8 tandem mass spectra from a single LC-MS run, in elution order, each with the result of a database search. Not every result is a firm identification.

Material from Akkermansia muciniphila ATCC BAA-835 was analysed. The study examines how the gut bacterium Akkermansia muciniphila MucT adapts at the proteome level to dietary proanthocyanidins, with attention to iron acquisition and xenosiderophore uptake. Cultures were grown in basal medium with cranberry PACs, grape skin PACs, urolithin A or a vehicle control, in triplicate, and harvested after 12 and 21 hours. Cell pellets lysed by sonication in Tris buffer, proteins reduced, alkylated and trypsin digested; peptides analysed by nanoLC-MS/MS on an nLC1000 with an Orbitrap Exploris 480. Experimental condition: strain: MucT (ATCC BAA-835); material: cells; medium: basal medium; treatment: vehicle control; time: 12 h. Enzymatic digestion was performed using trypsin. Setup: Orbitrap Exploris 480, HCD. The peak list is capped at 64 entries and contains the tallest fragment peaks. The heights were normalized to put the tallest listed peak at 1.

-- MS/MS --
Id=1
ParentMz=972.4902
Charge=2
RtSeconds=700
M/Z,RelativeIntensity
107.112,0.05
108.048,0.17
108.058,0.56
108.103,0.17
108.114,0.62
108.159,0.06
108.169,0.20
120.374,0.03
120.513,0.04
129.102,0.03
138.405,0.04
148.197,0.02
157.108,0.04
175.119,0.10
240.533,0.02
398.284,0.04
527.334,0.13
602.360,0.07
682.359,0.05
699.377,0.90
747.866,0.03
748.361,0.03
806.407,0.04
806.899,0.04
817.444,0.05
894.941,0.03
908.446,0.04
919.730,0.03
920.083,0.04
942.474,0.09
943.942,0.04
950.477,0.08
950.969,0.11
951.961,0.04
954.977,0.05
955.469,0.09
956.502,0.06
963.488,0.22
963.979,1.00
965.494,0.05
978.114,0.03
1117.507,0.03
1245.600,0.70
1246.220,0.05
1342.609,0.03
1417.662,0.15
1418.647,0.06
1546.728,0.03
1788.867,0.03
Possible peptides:
#1 RLKEGDAGPNTGGMGAVASR (prob. 90%)
Molecular formula: C78H134N28O28S; Matched intensity: 52%; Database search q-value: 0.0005; Source protein: Phosphoribosylamine--glycine ligase (purD, B2UN65); Order not fixed by the main ion series: R1-K3, G5-D6, A7-V17, A18-S19
Fragment ions:
175.12 y1
1245.60 y14
1417.66 y16
398.28 b3
527.33 b4
699.38 b6
806.41 b17 2+
157.11 y1-H2O
1342.61 y15-H2O
682.36 b6-NH3
747.87 b16-H2O 2+
748.36 b16-NH3 2+
963.49 prec-H2O 2+
963.98 prec-NH3 2+

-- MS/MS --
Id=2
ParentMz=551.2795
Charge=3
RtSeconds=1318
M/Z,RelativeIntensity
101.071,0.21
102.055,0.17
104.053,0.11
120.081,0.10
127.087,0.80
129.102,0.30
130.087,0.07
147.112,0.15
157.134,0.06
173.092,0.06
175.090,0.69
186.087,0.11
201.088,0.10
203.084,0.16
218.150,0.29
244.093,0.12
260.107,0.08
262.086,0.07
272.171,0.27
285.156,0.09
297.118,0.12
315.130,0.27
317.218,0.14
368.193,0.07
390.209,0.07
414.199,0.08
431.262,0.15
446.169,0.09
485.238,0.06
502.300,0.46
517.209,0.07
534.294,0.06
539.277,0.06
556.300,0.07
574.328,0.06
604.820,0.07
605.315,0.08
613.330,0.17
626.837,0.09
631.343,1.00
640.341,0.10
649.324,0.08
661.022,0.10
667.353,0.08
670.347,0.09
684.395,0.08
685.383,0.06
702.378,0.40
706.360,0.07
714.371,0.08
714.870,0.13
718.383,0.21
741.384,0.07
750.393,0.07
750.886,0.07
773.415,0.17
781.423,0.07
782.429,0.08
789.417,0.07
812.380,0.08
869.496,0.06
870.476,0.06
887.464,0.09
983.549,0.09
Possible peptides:
#1 QKEMAFGAASGALTNR (prob. 90%)
Molecular formula: C69H114N22O23S; Matched intensity: 23%; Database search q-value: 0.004; Source protein: Tetratricopeptide TPR_2 repeat protein (Amuc_0610, B2UPH0); Order not fixed by the main ion series: Q1-A8, A12-L13, T14-R16
Fragment ions:
390.21 y3
574.33 y5
631.34 y6
718.38 y7
789.42 y8
613.33 y6-H2O
120.08 b2-H2O 2+
368.19 b3-H2O
101.07 a1
102.06 imm E
104.05 imm M
Probably co-isolated: AMQDALKNKEALNAAEANVAK, 4+, precursor 550.79. Ions: y1 147.11, b2 203.08, y2 218.15, y3 317.22, y4 431.26, b4 446.17, y5 502.30, y7 702.38, y8 773.42

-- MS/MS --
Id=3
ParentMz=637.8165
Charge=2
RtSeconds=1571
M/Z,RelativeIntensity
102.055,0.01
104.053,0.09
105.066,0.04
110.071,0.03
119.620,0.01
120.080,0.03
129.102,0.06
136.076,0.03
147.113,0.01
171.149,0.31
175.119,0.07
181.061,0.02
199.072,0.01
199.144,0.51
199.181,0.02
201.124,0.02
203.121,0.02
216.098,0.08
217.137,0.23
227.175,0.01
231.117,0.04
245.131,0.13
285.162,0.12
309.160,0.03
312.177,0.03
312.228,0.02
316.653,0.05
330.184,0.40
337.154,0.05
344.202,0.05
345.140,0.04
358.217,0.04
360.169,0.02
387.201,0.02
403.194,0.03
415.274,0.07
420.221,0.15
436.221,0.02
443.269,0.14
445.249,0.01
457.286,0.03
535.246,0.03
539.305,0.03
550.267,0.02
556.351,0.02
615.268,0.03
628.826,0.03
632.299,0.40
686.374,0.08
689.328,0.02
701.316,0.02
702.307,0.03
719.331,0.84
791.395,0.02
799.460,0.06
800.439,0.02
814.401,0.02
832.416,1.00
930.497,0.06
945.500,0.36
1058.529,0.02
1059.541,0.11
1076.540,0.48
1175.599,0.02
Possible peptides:
#1 SQEMLFNIHR (prob. 90%)
Molecular formula: C55H87N17O16S; Matched intensity: 11%; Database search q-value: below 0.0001; Source protein: Beta-lactamase domain protein (Amuc_1883, B2UN86); Order not fixed by the main ion series: S1-Q2, N7-I8
Fragment ions:
175.12 y1
312.18 y2
539.31 y4
686.37 y5
799.46 y6
930.50 y7
1059.54 y8
216.10 b2
345.14 b3
199.07 b2-NH3
102.06 imm E
104.05 imm M
110.07 imm H
120.08 imm F
Probably co-isolated: VVMIISPDSTGR, 2+, precursor 637.85. Ions: b2 199.14, b3 330.18, y4 420.22, b4 443.27, y5 535.25, b5 556.35, y6 632.30, y7 719.33, y8 832.42, y9 945.50, y10 1076.54

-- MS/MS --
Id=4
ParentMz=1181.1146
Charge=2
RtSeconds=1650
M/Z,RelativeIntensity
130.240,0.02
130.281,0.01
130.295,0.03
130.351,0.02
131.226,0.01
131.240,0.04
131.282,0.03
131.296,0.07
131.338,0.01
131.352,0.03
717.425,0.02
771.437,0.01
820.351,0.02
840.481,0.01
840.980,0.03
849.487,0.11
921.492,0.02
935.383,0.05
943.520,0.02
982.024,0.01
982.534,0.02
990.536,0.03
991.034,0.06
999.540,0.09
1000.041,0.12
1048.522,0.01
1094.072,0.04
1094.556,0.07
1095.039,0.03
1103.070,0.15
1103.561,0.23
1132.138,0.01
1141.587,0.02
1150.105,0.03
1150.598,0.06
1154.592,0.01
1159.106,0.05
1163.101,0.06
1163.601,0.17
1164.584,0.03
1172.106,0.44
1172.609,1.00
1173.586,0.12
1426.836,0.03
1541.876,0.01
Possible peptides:
#1 FTDQGDRDITIRPELTASLGR (prob. 90%)
Molecular formula: C100H165N31O35; Matched intensity: 59%; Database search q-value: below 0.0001; Source protein: Histidine--tRNA ligase (Amuc_1397, B2UKU8); Order not fixed by the main ion series: F1-D3, Q4-D6, I9-R12, P13-E14, L15-R21
Fragment ions:
717.43 y7
943.52 y9
1426.84 y13
1541.88 y14
771.44 y14 2+
849.49 y15 2+
999.54 y18 2+
820.35 b7
935.38 b8
840.48 y15-H2O 2+
840.98 y15-NH3 2+
990.54 y18-H2O 2+
991.03 y18-NH3 2+
1172.11 prec-H2O 2+
1172.61 prec-NH3 2+
1000.04 y18 2+ iso1

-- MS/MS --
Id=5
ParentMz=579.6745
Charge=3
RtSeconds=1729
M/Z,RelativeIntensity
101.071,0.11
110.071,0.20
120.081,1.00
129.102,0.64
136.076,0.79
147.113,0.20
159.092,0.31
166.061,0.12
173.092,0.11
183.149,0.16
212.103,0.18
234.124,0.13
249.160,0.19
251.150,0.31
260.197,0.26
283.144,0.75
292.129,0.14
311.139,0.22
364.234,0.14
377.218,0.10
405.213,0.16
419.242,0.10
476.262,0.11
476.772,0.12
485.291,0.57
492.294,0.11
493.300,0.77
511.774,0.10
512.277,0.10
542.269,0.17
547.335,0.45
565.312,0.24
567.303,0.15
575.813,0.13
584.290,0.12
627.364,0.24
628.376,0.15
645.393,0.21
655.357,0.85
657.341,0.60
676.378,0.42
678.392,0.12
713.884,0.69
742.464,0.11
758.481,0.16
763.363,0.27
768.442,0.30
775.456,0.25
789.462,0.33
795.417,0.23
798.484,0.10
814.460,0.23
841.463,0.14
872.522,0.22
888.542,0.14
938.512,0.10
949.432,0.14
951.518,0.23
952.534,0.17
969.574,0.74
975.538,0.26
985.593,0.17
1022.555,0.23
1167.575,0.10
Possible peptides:
#1 IHLAGYIPNIELQKK (prob. 99%)
Molecular formula: C81H133N21O21; Matched intensity: 36%; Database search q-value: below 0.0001; Source protein: Glycosyltransferase-like protein (Amuc_1076, B2UR17); Order not fixed by the main ion series: I1-H2, A4-G5, E11-K14
Fragment ions:
147.11 y1
645.39 y5
758.48 y6
872.52 y7
969.57 y8
485.29 y8 2+
251.15 b2
364.23 b3
492.29 b5
655.36 b6
768.44 b7
129.10 y1-H2O
476.77 y8-NH3 2+
678.39 y12-H2O 2+
627.36 a6
292.13 int(AGY)
405.21 int(LAGY)
101.07 imm Q
110.07 imm H
136.08 imm Y

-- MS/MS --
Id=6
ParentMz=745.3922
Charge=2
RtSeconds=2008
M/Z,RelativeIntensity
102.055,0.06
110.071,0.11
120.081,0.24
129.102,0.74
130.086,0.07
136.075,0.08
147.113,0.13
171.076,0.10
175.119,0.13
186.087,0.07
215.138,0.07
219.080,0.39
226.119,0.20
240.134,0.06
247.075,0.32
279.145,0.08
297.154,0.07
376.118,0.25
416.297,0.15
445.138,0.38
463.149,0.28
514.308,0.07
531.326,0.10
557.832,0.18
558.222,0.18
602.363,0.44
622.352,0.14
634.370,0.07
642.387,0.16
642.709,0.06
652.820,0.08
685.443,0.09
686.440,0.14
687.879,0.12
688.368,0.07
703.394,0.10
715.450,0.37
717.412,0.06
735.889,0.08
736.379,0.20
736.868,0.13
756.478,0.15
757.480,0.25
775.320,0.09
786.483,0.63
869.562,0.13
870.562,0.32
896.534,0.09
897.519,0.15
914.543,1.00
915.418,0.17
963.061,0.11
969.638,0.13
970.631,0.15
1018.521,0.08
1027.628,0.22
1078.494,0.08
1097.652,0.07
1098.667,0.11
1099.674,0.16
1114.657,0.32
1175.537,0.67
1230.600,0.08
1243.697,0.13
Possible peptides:
#1 DMESIQAIADRIK (prob. 99%)
Molecular formula: C62H108N18O22S; Matched intensity: 59%; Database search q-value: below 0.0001; Source protein: Uncharacterized protein (Amuc_1229, B2URG9); Order not fixed by the main ion series: R11-I12
Fragment ions:
147.11 y1
416.30 y3
531.33 y4
602.36 y5
715.45 y6
786.48 y7
914.54 y8
1027.63 y9
1114.66 y10
557.83 y10 2+
1243.70 y11
622.35 y11 2+
687.88 y12 2+
247.08 b2
376.12 b3
463.15 b4
129.10 y1-H2O
130.09 y1-NH3
896.53 y8-H2O
897.52 y8-NH3
445.14 b4-H2O
558.22 b5-H2O
219.08 a2
736.38 prec-H2O 2+
736.87 prec-NH3 2+
102.06 imm E

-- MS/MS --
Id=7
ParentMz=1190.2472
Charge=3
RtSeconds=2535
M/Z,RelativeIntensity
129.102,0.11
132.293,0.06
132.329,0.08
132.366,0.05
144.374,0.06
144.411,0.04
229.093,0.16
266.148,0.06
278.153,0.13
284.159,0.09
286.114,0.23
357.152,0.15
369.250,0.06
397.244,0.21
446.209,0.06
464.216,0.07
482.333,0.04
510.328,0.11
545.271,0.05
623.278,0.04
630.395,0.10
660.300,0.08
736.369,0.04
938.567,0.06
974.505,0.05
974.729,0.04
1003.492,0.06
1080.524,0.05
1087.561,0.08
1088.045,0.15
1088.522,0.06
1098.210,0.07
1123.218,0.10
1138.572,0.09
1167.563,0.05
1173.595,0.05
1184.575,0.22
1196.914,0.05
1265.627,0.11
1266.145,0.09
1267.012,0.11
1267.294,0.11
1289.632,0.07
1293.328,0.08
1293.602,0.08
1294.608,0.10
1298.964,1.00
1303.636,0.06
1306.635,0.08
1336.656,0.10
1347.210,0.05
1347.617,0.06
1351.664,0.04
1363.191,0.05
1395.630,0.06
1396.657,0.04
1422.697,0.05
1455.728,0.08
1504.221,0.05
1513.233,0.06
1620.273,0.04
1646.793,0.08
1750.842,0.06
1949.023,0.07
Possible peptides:
#1 MAKDVDNALHEVIQTWGHKTPEEAAAYVADMK (prob. 60%)
#2 anything else (prob. 40%)
Fragment ions:
278.15 y2
464.22 y4
1294.61 y12
1395.63 y13
446.21 b4
545.27 b5
660.30 b6
1087.56 b19 2+
129.10 y1-H2O
1504.22 y27-NH3 2+
1306.64 b12-NH3
1184.58 prec-NH3 3+

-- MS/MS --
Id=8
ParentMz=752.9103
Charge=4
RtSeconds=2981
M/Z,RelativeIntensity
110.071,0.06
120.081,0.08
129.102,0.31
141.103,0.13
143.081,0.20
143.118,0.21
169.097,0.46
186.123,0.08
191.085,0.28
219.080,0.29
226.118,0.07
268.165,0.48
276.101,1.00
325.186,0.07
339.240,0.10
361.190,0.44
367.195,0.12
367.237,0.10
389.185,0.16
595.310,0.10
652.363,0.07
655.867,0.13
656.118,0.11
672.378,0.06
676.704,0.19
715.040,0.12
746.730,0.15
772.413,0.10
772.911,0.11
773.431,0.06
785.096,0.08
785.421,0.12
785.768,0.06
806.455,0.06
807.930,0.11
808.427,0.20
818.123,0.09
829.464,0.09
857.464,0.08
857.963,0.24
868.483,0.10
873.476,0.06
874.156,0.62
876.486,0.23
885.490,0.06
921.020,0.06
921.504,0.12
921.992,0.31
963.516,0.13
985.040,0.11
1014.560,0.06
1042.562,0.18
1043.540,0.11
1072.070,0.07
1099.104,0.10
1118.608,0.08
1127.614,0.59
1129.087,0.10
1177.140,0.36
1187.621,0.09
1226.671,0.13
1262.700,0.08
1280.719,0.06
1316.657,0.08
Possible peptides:
#1 SMGIPAVVGLDQALLKVESHSPAILDGYK (prob. 99%)
Molecular formula: C135H222N34O41S; Matched intensity: 66%; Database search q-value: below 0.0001; Source protein: Phosphoenolpyruvate-protein phosphotransferase (Amuc_1756, B2UML8); Order not fixed by the main ion series: S1-M2, P5-A6, K16-V17, S19-H20, P22-I24, L25-D26, G27-K29
Fragment ions:
367.20 y3
595.31 y5
876.49 y8
963.52 y9
1187.62 y11
1316.66 y12
772.41 y14 2+
885.49 y16 2+
921.02 y17 2+
985.04 y18 2+
1042.56 y19 2+
1099.10 y20 2+
1127.61 y21 2+
1177.14 y22 2+
785.10 y22 3+
1226.67 y23 2+
818.12 y23 3+
874.16 y25 3+
219.08 b2
276.10 b3
389.19 b4
129.10 y1-H2O
1118.61 y21-H2O 2+
1014.56 b20-H2O 2+
191.09 a2
361.19 a4
141.10 int(PA-CO)
169.10 int(PA)
268.17 int(GIP)
367.24 int(PAVV)
110.07 imm H
772.91 y14 2+ iso1